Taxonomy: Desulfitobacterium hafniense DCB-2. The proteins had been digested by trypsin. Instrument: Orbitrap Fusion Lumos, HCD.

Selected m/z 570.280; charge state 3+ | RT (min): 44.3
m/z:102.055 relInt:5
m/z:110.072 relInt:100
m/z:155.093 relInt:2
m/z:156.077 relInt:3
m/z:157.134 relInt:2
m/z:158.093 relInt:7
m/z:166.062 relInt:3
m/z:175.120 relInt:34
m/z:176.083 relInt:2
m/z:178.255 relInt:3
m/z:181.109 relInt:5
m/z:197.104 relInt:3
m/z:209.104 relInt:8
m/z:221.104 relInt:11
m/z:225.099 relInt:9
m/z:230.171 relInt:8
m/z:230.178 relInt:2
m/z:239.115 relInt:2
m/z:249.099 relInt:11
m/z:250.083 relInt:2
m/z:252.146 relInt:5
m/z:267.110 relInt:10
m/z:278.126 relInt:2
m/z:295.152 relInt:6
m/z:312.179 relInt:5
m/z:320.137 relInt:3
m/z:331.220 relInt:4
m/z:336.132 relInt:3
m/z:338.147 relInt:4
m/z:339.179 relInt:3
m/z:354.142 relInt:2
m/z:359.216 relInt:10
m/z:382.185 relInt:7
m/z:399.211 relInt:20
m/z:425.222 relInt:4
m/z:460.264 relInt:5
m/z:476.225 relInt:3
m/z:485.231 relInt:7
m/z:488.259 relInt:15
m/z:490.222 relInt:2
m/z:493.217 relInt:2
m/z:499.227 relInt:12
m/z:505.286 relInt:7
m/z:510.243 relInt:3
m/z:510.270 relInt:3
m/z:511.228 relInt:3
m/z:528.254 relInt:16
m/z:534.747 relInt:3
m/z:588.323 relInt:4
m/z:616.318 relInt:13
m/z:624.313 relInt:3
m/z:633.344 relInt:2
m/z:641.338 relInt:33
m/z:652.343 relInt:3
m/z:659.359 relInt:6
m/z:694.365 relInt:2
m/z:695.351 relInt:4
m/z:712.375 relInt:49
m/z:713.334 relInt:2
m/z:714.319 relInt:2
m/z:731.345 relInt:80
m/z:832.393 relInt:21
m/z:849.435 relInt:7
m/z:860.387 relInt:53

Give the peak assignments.
175.12 = y1, 312.18 = y2, 399.21 = y3, 528.25 = y4, 641.34 = y5, 712.38 = y6, 849.44 = y7, 425.22 = y7++, 359.22 = b1, 488.26 = b2, 616.32 = b3, 731.35 = b4, 860.39 = b5, 499.23 = b6++, 534.75 = b7++, 158.09 = y1-NH3, 295.15 = y2-NH3, 382.19 = y3-NH3, 510.24 = y4-H2O, 511.23 = y4-NH3, 624.31 = y5-NH3, 694.37 = y6-H2O, 695.35 = y6-NH3, 713.33 = b4-H2O, 714.32 = b4-NH3, 490.22 = b6-H2O++, 331.22 = a1, 460.26 = a2, 588.32 = a3, 832.39 = a5, 181.11 = internal HA-CO, 197.10 = internal SH-CO, 209.10 = internal HA, 225.10 = internal SH, 239.12 = internal EH-CO, 249.10 = internal EH-H2O, 267.11 = internal EH, 320.14 = internal EHA-H2O, 336.13 = internal ESH-H2O, 338.15 = internal EHA, 354.14 = internal ESH, 102.06 = Imm-E, 110.07 = Imm-H, 230.17 = tag ion

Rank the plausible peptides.
[TMT6plex]-EEQDEHALESHR [almost certain, 99%]

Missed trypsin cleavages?
Zero missed sites.